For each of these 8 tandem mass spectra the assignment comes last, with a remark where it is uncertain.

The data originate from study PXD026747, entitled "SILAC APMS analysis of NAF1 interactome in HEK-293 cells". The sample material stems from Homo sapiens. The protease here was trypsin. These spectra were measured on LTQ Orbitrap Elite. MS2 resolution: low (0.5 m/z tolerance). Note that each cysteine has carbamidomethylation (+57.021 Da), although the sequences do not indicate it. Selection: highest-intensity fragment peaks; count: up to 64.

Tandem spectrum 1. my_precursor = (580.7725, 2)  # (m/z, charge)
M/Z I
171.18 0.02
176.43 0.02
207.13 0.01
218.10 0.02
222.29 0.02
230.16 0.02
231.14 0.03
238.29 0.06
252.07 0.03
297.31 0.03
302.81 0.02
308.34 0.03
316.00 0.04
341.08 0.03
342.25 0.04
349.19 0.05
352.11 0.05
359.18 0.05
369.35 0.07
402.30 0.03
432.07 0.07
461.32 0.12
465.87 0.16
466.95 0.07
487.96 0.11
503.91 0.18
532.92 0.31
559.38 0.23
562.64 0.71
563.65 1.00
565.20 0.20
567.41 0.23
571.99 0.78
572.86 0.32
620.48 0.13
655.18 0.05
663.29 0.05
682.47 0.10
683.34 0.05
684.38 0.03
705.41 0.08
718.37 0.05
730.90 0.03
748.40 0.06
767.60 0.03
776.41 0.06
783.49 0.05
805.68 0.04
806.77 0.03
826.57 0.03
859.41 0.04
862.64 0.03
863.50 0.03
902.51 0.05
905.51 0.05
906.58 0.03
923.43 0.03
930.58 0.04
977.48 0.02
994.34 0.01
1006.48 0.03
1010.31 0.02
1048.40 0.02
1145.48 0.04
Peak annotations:
y2 +SK(+4) 238.29
y5 +SNQ 567.41
y6 +D 682.47
y7 +T 783.49
y8 +F 930.58
y8++ 465.87
b2 +ET 231.14
b8 923.43
b4-H2O 461.32
b6-H2O 663.29
b8-H2O 905.51
p-H2O++ 571.99
y6 13C 683.34
Putative peptide: ETFTDSNQSK(+4)
How sure: firm
Other candidates: none
Chemical formula: C47H69[2H]4N13O21; Mass error: +0.8 ppm; Cleavages seen: 5 of 9; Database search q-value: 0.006; Species: Homo sapiens

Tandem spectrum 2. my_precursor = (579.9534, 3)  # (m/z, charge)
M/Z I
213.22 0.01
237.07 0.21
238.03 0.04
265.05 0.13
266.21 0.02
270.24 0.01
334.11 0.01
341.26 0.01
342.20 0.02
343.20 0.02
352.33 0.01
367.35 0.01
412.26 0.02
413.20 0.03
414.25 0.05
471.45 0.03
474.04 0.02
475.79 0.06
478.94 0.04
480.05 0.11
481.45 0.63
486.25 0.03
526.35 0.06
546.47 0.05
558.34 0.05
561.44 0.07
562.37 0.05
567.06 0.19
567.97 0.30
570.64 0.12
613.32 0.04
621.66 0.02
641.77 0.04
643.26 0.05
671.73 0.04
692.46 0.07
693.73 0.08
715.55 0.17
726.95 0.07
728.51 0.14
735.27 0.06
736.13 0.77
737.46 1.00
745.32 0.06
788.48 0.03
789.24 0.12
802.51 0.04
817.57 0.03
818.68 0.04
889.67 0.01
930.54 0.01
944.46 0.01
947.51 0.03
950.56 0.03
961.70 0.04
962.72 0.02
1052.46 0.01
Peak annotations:
y8 950.56
y8++ 475.79
y9++ +T 526.35
y11++ +SF 643.26
y12++ +T 693.73
y13++ +S 737.46
b2 +TY 265.05
b7 788.48
y13-H2O++ 728.51
a2 237.07
Putative peptide: TYSTSFTPMYHAVTK(+4)
How sure: good
Other candidates: none
Chemical formula: C79H112[2H]4N18O24S; Mass error: +0.1 ppm; Cleavages seen: 5 of 14; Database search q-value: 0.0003; Species: Homo sapiens

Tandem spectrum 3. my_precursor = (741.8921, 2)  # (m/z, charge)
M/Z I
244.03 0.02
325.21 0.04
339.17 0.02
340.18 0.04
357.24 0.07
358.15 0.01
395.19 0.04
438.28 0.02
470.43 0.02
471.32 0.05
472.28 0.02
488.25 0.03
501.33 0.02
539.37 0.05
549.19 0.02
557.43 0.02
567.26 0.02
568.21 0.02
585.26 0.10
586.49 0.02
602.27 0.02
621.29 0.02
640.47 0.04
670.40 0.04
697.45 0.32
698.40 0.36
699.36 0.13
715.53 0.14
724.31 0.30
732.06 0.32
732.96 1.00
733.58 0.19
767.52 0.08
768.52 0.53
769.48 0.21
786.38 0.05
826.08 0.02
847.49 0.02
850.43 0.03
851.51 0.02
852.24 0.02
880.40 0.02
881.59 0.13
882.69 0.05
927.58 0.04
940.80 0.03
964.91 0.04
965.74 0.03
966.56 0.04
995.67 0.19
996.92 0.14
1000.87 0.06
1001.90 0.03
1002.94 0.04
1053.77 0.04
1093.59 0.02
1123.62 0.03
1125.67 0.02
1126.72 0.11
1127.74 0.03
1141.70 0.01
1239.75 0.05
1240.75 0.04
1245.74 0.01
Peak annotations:
y3 +SSK(+4) 325.21
y4 +L 438.28
y5 +T 539.37
y6 +T 640.47
y7 +G 697.45
y8 +A 768.52
y9 +I 881.59
y10 +N 995.67
y11 +M 1126.72
y12 +L 1239.75
b3 +QDL 357.24
b4 +M 488.25
b5 +N 602.27
b6 +I 715.53
b7 +A 786.38
b12 1245.74
b3-NH3 340.18
b4-NH3 471.32
b5-NH3 585.26
b6-NH3 698.40
b9-NH3 927.58
p-H2O++ 732.96
b3 13C 358.15
b4-NH3 13C 472.28
b6-NH3 13C 699.36
y8 13C 769.48
y9 13C 882.69
y11 13C 1127.74
y12 13C 1240.75
Putative peptide: QDLMNIAGTTLSSK(+4)
How sure: firm
Other candidates: none
Chemical formula: C61H103[2H]4N17O23S; Mass error: -0.1 ppm; Cleavages seen: 11 of 13; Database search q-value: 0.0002; Species: Homo sapiens

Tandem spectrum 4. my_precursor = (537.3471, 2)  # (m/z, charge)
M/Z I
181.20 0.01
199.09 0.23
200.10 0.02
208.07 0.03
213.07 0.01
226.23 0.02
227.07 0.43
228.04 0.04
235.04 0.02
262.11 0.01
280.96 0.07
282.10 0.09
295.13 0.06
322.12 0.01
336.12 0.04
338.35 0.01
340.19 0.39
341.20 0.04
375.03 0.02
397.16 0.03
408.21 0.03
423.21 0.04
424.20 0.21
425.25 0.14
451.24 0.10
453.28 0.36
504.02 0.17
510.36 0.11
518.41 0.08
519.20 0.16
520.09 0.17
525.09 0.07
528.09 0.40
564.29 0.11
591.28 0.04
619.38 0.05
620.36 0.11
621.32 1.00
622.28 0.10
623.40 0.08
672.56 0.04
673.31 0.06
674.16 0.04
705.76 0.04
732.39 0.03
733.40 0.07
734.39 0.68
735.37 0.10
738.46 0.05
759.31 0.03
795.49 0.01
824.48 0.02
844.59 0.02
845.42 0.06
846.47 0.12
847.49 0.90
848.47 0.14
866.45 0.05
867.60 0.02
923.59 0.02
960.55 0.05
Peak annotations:
y2 +GK(+4) 208.07
y4 +GA 336.12
y5 +D 451.24
y6 +L 564.29
y7 +G 621.32
y8 +L 734.39
y9 +I 847.49
y9++ 424.20
y10 +L 960.55
b2 +IL 227.07
b3 +I 340.19
b4 +L 453.28
b5 +G 510.36
b7 +LD 738.46
b8 +G 795.49
b9 +A 866.45
b10 +G 923.59
a2 199.09
p-H2O++ 528.09
y7 13C 622.28
y8 13C 735.37
b9 13C 867.60
Putative peptide: ILILGLDGAGK(+4)
How sure: firm
Other candidates: none
Chemical formula: C49H84[2H]4N12O14; Mass error: +0.2 ppm; Cleavages seen: 10 of 10; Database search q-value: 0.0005; Species: Homo sapiens

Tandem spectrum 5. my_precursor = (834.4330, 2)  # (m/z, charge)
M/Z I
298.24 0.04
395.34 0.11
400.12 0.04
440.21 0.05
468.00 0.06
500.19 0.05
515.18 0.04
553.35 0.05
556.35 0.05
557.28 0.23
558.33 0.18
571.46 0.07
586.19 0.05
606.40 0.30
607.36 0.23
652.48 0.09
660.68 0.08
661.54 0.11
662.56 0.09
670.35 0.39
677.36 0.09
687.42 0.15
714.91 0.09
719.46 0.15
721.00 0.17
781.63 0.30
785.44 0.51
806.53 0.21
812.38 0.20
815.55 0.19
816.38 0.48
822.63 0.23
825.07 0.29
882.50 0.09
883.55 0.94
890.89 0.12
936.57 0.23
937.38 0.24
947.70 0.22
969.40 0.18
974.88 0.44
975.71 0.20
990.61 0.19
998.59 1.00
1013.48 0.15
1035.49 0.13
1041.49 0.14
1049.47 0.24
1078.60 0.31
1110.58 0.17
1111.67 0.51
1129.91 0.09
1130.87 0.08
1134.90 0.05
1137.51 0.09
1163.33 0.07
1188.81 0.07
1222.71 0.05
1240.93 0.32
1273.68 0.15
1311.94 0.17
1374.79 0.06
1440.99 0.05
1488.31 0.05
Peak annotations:
y3 +TLR(+6) 395.34
y5 +EY 687.42
y7 +PV 883.55
y8 +D 998.59
y9 +L 1111.67
y9++ 556.35
y10 +E 1240.93
y12++ +EA 721.00
b6 557.28
b7 +L 670.35
b8 +D 785.44
b9 +P 882.50
b11 +VE 1110.58
b12 +Y 1273.68
b13 +T 1374.79
y10-H2O 1222.71
b7-H2O 652.48
a5 400.12
Putative peptide: GAVEAELDPVEYTLR(+6)
How sure: firm
Other candidates: none
Chemical formula: C67[13C]6H116N18O26; Mass error: +0.3 ppm; Cleavages seen: 10 of 14; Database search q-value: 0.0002; Species: Homo sapiens

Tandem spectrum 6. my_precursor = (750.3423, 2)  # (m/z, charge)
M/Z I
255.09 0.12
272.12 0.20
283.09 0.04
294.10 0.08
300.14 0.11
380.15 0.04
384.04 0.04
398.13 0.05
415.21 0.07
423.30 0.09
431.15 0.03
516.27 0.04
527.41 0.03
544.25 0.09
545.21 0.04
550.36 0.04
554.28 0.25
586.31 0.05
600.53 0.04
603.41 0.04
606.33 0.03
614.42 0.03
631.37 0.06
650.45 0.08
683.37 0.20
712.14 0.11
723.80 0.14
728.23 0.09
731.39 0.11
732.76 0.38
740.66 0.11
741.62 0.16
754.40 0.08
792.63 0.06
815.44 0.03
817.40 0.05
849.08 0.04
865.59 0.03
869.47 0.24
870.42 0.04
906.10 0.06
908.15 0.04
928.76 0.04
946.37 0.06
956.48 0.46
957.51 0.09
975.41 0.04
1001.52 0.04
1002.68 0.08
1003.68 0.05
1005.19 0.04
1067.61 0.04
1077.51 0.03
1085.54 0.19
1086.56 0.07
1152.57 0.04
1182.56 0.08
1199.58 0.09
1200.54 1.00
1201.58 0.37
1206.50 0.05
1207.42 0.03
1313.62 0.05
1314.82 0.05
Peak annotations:
y2 +LR(+6) 294.10
y3 +E 423.30
y4 +M 554.28
y5 +E 683.37
y6 +A 754.40
y7 +D 869.47
y8 +S 956.48
y9 +E 1085.54
y10 +D 1200.54
y11 +L 1313.62
b2 +WL 300.14
b3 +D 415.21
b4 +E 544.25
b5 +S 631.37
b7 +DA 817.40
b8 +E 946.37
b9 +M 1077.51
b10 +E 1206.50
y10-H2O 1182.56
b6-H2O 728.23
a2 272.12
a4 516.27
a5 603.41
p-H2O++ 741.62
b4 13C 545.21
y7 13C 870.42
y8 13C 957.51
y9 13C 1086.56
y10 13C 1201.58
b10 13C 1207.42
y11 13C 1314.82
Putative peptide: WLDESDAEMELR(+6)
How sure: firm
Other candidates: none
Chemical formula: C57[13C]6H96N16O24S; Mass error: -0.3 ppm; Cleavages seen: 10 of 11; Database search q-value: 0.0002; Species: Homo sapiens

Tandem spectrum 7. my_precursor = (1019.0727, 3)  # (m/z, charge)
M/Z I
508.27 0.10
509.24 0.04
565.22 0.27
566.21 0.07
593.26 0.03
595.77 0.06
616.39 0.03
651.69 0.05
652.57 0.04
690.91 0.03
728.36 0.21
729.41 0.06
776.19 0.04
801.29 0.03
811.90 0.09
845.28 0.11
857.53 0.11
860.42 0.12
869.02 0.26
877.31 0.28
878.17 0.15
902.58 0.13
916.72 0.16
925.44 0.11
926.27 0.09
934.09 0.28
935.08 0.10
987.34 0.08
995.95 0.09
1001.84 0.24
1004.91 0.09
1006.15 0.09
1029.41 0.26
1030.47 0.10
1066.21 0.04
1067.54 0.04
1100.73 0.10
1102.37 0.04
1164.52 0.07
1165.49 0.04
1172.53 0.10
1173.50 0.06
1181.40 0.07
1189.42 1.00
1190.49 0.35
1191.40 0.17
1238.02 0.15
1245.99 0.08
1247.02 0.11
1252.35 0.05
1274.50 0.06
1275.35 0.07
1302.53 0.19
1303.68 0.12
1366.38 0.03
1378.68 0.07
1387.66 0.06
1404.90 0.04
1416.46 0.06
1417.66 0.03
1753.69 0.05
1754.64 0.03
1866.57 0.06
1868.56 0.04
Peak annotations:
y4 508.27
y5 +G 565.22
y6 +Y 728.36
y7 +E 857.53
y9 +GD 1029.41
y10 +C 1189.42
y11 +I 1302.53
y11++ 651.69
y14++ +CNL 845.28
y15++ +N 902.58
b5 593.26
b10 1066.21
b11 +D 1181.40
b12 +A 1252.35
b13 +N 1366.38
b16 +CNL 1753.69
b16++ 877.31
b17 +I 1866.57
b17++ 934.09
b21++ 1164.52
b22++ +Y 1245.99
b23++ +G 1274.50
b25++ +PE 1387.66
b15-H2O++ 811.90
b18-H2O++ 1004.91
y4 13C 509.24
y5 13C 566.21
y6 13C 729.41
y9 13C 1030.47
y10 13C 1190.49
y11 13C 1303.68
b16 13C 1754.64
Putative peptide: DK(+4)DDDGGEDDDANCNLICGDEYGPETR(+6)
How sure: firm
Other candidates: none
Chemical formula: C112[13C]6H173[2H]4N35O56S2; Mass error: -0.3 ppm; Cleavages seen: 13 of 26; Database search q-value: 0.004; Species: Homo sapiens

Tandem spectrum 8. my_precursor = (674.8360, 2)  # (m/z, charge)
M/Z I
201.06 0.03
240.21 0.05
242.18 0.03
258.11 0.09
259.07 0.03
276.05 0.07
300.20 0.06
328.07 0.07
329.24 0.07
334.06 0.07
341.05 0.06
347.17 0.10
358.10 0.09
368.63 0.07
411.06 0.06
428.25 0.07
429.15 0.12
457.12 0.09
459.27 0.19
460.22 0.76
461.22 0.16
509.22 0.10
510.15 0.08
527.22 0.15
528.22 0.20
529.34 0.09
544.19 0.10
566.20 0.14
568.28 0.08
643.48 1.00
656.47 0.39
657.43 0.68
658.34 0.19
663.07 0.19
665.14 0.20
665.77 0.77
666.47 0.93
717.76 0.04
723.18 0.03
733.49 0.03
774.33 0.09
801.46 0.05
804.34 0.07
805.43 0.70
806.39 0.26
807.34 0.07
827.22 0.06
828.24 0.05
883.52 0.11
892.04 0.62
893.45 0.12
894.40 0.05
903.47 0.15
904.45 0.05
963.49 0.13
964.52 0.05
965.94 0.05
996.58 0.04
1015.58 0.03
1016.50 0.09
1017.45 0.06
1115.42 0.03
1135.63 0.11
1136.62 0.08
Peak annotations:
y6 566.20
y9 +PAA 805.43
y11 +AS 963.49
y13 +GD 1135.63
y13++ 568.28
b5 457.12
b6 +S 544.19
b6-NH3 527.22
a4 358.10
a5 429.15
p-H2O++ 665.77
y9 13C 806.39
y11 13C 964.52
y13 13C 1136.62
Putative peptide: VNGDASPAAAESGAK(+4)
How sure: speculative
Other candidates: none